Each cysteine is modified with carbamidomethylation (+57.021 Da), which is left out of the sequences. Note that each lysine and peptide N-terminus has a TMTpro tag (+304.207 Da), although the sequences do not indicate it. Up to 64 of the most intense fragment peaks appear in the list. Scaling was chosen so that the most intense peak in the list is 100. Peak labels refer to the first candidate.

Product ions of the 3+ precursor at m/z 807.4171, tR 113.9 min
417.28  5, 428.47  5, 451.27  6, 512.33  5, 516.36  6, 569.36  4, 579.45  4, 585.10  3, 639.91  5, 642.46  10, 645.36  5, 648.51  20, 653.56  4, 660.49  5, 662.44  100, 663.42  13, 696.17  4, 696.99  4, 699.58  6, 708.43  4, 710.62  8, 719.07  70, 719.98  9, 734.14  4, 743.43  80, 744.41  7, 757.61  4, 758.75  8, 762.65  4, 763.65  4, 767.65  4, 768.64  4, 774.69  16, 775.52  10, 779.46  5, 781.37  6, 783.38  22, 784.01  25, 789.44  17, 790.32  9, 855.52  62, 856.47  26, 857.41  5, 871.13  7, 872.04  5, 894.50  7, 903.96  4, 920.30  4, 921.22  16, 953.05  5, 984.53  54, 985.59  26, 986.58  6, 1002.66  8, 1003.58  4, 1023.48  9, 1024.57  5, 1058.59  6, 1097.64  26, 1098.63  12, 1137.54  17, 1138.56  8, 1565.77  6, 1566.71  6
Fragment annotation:
417.28 y3
516.36 y4
645.36 y5
855.52 y7
984.53 y8
1097.64 y9
642.46 y10(2+)
699.58 y11(2+)
781.37 b4
894.50 b5
1023.48 b6
1137.54 b7
662.44 b8(2+)
719.07 b9(2+)
1565.77 b10
783.38 b10(2+)
953.05 b13(2+)
1002.66 b14(2+)
856.47 y7+i
985.59 y8+i
1024.57 b6+i
1098.63 y9+i
1138.56 b7+i
1566.71 b10+i
Candidate: SMEELENWLEPIEVELR 99%
Modifications: only the fixed ones
Molecular formula: C101[13C]7H171N23[15N]2O35S
Monoisotopic mass: 2419.2266 Da
Share of listed intensity explained: 58%
Bonds covered: 10 of 16
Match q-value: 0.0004
Species: Homo sapiens
Residues whose order the peaks leave open: S1-E4, P11-I12, E15-R17

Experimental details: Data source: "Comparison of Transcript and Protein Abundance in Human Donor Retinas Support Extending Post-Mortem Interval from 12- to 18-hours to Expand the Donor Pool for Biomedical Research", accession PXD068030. The sample was prepared from Homo sapiens. Sample conditions: material: retina (macular punch inferior to fovea); mixed in multiplex: post-mortem interval 12 h and 18 h, 7 donors; fraction: high pH fraction 22% acetonitrile. Enzymatic digestion was performed using trypsin. Instrument: Orbitrap Eclipse; fragmentation: CID. Fragment tolerance: 0.5 m/z.